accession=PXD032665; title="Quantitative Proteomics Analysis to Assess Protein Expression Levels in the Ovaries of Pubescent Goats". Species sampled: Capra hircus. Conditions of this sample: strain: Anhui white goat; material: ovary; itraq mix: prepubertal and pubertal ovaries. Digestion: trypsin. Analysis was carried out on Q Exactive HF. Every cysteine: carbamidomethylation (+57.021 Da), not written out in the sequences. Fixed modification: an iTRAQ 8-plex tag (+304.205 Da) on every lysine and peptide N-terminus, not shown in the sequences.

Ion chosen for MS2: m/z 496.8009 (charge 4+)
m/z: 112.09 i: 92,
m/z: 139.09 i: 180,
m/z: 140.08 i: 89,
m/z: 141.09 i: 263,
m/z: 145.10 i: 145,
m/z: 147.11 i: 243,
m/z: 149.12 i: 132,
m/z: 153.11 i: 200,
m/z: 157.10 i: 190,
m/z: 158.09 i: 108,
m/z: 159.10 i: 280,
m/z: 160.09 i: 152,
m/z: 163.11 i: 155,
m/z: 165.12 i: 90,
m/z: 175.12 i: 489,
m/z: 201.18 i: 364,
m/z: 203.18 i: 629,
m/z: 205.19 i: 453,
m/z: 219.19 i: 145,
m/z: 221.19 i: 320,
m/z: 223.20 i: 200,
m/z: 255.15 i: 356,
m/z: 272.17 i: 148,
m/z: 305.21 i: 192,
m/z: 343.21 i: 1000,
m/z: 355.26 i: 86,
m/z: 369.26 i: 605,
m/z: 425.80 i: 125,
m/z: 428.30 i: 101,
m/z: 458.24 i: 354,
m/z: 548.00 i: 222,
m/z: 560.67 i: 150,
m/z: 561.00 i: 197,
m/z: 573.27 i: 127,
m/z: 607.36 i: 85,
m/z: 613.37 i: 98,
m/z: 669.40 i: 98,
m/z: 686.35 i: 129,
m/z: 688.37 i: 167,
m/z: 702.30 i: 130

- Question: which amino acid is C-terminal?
  R, arginine.

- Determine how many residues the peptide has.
  Its length is 9 residues.

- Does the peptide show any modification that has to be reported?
  The answer is no.

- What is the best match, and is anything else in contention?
  KIKEDDAPR
Match confidence: 99%

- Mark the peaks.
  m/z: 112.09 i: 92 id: immonium R-NH3,
m/z: 139.09 i: 180 id: unknown,
m/z: 140.08 i: 89 id: unknown,
m/z: 141.09 i: 263 id: unknown,
m/z: 145.10 i: 145 id: unknown,
m/z: 147.11 i: 243 id: unknown,
m/z: 149.12 i: 132 id: unknown,
m/z: 153.11 i: 200 id: unknown,
m/z: 157.10 i: 190 id: unknown,
m/z: 158.09 i: 108 id: y1-NH3,
m/z: 159.10 i: 280 id: unknown,
m/z: 160.09 i: 152 id: unknown,
m/z: 163.11 i: 155 id: unknown,
m/z: 165.12 i: 90 id: unknown,
m/z: 175.12 i: 489 id: y1,
m/z: 201.18 i: 364 id: unknown,
m/z: 203.18 i: 629 id: unknown,
m/z: 205.19 i: 453 id: unknown,
m/z: 219.19 i: 145 id: unknown,
m/z: 221.19 i: 320 id: unknown,
m/z: 223.20 i: 200 id: unknown,
m/z: 255.15 i: 356 id: y2-NH3,
m/z: 272.17 i: 148 id: y2,
m/z: 305.21 i: 192 id: unknown,
m/z: 343.21 i: 1000 id: y3,
m/z: 355.26 i: 86 id: unknown,
m/z: 369.26 i: 605 id: b1++,
m/z: 425.80 i: 125 id: b2++,
m/z: 428.30 i: 101 id: b3+++,
m/z: 458.24 i: 354 id: y4,
m/z: 548.00 i: 222 id: b6+++,
m/z: 560.67 i: 150 id: unknown,
m/z: 561.00 i: 197 id: unknown,
m/z: 573.27 i: 127 id: y5,
m/z: 607.36 i: 85 id: unknown,
m/z: 613.37 i: 98 id: unknown,
m/z: 669.40 i: 98 id: unknown,
m/z: 686.35 i: 129 id: unknown,
m/z: 688.37 i: 167 id: unknown,
m/z: 702.30 i: 130 id: y6

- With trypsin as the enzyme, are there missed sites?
  The sequence shows 2: after K1 and K3.

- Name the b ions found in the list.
  b1, b2, b3 and b6.

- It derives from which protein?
  C2H2-type domain-containing protein (A0A8C2XU49), residues 363 to 371; number of other genes with the same peptide: 3.